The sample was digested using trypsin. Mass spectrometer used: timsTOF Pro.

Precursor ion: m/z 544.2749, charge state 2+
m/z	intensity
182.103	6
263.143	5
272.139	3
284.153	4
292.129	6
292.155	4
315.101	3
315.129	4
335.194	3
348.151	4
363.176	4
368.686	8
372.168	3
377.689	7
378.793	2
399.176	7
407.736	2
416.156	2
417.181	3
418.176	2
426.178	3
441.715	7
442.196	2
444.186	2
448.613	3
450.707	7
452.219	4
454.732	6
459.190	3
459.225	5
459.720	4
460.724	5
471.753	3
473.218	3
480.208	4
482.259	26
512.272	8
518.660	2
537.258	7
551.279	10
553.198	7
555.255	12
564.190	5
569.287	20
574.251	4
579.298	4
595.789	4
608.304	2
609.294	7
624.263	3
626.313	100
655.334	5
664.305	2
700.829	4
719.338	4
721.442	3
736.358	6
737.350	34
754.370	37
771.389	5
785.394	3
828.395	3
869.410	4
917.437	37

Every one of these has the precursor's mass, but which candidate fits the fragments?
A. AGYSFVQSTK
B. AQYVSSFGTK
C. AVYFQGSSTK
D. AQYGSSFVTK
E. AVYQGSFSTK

Option E. The matched b and y ions number 2 for A, 1 for B, 6 for C, 0 for D and 8 for E.

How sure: high, 99%
Fragment assignments: 626.313 = y6 | 754.370 = y7 | 917.437 = y8 | 737.350 = y7-NH3 | 482.259 = y4 | 569.287 = y5 | 551.279 = y5-H2O | 368.686 = y7-H2O++ | 377.689 = y7++ | 450.707 = y8-NH3++ | 609.294 = y6-NH3 | 736.358 = y7-H2O | 292.129 = int. YQ | 459.225 = y8++ | 335.194 = y3 | 608.304 = y6-H2O